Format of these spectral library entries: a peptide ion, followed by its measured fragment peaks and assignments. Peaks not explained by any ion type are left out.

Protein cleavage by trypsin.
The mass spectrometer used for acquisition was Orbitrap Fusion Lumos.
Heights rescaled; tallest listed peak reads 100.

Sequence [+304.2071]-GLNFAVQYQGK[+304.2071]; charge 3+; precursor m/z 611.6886
(120.081;100) imm(F)
(305.214;27) tag ion
(451.320;32) y1
(475.318;7) b2
(508.341;49) y2
(589.362;60) b3
(636.399;19) y3
(708.435;6) a4
(736.430;32) b4
(799.462;18) y4
(807.471;61) b5
(906.538;17) b6
(1034.594;8) b7
How sure: probable

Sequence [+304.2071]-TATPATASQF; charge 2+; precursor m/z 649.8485
(216.098;11) internal SQ
(252.134;24) internal ATP-H2O
(270.144;6) internal ATP
(276.134;14) y2-H2O
(277.118;12) y2-NH3
(294.144;4) y2
(305.214;3) tag ion
(341.182;2) internal ATPA
(364.149;6) y3-NH3
(406.263;8) b1
(477.298;18) b2
(550.351;5) a3
(560.336;15) b3-H2O
(578.346;100) b3
(718.440;7) a5
(746.435;31) b5
(819.492;1) a6
(829.474;14) b6-H2O
(847.482;15) b6
(890.526;2) a7
(900.510;4) b7-H2O
(918.521;8) b7
(987.541;5) b8-H2O
(1005.556;3) b8
How sure: confident

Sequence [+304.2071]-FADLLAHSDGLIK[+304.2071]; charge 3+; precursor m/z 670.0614
(110.071;68) imm(H)
(120.081;5) imm(F)
(209.103;7) internal AH
(225.098;9) internal HS
(305.215;8) tag ion
(340.124;5) internal HSD
(451.321;67) y1
(452.283;14) b1
(523.321;12) b2
(528.312;11) y7-H2O^2+
(536.810;11) b7^2+
(537.317;26) y7^2+
(564.404;46) y2
(580.324;8) b8^2+
(580.826;9) b8^2+ iso1
(637.839;18) b9^2+
(638.346;100) b3
(666.351;22) b10^2+
(666.852;23) b10^2+ iso1
(677.490;8) y3
(722.892;7) b11^2+
(734.512;33) y4
(751.431;79) b4
(836.525;7) a5
(849.535;29) y5
(864.515;57) b5
(907.558;5) a6
(935.551;81) b6
(936.562;90) y6
(1073.630;14) y7
(1144.663;4) y8
How sure: confident